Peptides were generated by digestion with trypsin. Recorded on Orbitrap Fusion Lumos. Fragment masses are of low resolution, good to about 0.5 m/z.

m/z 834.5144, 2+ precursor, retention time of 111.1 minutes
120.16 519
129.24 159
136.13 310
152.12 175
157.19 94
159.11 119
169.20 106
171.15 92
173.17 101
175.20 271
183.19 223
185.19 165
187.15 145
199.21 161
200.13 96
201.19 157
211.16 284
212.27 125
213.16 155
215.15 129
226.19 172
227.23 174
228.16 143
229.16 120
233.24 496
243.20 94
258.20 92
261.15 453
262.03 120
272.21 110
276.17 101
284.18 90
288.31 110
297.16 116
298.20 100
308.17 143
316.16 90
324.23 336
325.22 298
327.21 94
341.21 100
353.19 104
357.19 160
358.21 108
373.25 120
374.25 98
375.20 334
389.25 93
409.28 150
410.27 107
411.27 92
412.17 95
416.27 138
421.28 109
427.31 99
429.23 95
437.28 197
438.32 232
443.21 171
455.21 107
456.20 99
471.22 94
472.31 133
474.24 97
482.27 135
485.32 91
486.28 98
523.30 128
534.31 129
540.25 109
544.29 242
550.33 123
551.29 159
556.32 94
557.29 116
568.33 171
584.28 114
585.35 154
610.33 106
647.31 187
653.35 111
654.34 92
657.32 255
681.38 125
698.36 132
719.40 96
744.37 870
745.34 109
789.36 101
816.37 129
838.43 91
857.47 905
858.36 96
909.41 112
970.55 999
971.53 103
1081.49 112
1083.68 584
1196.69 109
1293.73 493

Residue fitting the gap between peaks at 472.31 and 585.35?
The separation is 113.04, consistent with leucine or isoleucine (L/I) at residue mass 113.08.

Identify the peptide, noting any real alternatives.
FLNPLLLISLQQIR
Posterior probability: 99%

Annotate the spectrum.
y1 +R 175.20 | y2 +I 288.31 | y3 +Q 416.27 | y4 +Q 544.29 | y5 +L 657.32 | y6 +S 744.37 | y7 +I 857.47 | y7^2 429.23 | y8 +L 970.55 | y9 +L 1083.68 | y10 +L 1196.69 | y11 +P 1293.73 | b2 +FL 261.15 | b3 +N 375.20 | b4 +P 472.31 | b5 +L 585.35 | b6 +L 698.36 | b2-H2O 243.20 | b3-H2O 357.19 | b4-NH3 455.21 | b5-NH3 568.33 | b6-NH3 681.38 | a2 233.24 | a5 557.29 | y6 M+1 745.34 | y7 M+1 858.36 | y8 M+1 971.53

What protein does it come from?
Peptidase M15 (SPN3US_0158, G5DEQ1), residues 30 to 43.

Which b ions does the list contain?
b2, b3, b4, b5 and b6.